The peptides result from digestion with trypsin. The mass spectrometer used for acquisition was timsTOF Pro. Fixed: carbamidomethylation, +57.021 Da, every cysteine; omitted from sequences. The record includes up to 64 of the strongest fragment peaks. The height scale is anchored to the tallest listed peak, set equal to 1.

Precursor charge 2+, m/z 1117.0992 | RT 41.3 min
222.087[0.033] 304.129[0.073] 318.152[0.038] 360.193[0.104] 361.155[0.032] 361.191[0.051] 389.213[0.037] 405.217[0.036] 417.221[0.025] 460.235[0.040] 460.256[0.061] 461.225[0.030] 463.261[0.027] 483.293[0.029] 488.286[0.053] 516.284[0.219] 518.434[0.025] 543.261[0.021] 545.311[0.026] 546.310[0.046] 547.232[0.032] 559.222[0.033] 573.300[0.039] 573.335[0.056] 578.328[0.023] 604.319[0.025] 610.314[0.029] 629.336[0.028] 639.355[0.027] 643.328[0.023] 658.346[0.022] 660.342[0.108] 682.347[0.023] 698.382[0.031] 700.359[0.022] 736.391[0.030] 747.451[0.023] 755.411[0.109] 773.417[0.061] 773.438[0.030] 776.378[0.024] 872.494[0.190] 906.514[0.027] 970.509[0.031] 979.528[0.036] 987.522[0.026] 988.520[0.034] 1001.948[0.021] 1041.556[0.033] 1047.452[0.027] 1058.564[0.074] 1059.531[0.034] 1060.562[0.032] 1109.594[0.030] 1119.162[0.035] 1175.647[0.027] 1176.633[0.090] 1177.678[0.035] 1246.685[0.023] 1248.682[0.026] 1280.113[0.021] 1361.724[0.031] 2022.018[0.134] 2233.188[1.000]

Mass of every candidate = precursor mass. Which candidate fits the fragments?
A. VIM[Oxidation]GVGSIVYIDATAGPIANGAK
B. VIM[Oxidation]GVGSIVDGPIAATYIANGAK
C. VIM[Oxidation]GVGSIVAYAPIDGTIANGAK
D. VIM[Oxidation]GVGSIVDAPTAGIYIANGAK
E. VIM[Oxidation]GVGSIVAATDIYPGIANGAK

D.

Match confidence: high
Matched peaks: 2233.19 prec, 516.28 b5, 872.49 b9, 755.41 b8-H2O, 660.34 b7, 360.19 b3, 1058.56 b11, 460.26 y5, 773.42 b8, 573.34 y6, 573.30 b6, 318.15 internal-IM[Oxidation]G, 389.21 y4, 405.22 internal-AGIY, 1060.56 y11-H2O, 361.16 internal-M[Oxidation]GVG, 1361.72 y14, 736.39 y7, 906.51 y9, 1175.65 y12, 545.31 a6, 987.52 b10, 417.22 b4, 1246.69 y13